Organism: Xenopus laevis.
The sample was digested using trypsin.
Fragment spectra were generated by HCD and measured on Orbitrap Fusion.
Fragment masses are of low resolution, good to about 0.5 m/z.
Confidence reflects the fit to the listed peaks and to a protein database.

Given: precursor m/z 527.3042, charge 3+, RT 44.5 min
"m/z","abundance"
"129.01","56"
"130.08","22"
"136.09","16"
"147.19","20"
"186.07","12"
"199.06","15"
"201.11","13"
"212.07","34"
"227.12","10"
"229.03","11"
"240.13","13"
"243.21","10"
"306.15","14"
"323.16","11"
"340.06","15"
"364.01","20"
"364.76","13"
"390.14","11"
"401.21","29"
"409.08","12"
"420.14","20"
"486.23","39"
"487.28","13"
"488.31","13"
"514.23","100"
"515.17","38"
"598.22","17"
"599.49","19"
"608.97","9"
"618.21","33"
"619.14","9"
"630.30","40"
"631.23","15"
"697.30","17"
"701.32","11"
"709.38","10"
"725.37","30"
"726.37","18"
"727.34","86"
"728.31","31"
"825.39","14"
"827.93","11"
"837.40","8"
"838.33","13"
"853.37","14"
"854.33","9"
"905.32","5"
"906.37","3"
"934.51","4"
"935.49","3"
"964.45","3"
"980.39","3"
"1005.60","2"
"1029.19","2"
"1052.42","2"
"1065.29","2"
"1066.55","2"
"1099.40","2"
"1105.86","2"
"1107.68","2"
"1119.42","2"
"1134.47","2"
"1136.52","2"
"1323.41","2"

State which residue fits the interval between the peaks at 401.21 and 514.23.
The spacing comes out at 113.02. That corresponds to leucine or isoleucine (L/I), residue mass 113.08.

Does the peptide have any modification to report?
Modifications to report: none.

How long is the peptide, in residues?
A total of 14 residues.

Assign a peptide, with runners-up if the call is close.
RMIIPNQPPLTATK [0.99]

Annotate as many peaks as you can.
420.14 y4+, 630.30 y6+, 727.34 y7+, 364.01 y7++, 1066.55 y10+, 401.21 b3+, 201.11 b3++, 514.23 b4+, 306.15 b5++, 725.37 b6+, 853.37 b7+, 837.40 y8-H2O+, 486.23 a4+, 697.30 a6+, 129.01 a1+ or y1-H2O+, 515.17 b4+ isotope, 726.37 b6+ isotope, 728.31 y7+ isotope, 854.33 b7+ isotope

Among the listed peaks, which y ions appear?
y4, y6, y7 and y10.

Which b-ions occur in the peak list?
b3, b4, b5, b6 and b7.

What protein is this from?
LIM domain containing preferred translocation partner in lipoma L homeolog isoform X1 (lpp.L, A0A1L8GA84), residues 169 to 182; the same sequence is also encoded elsewhere (other genes: 3).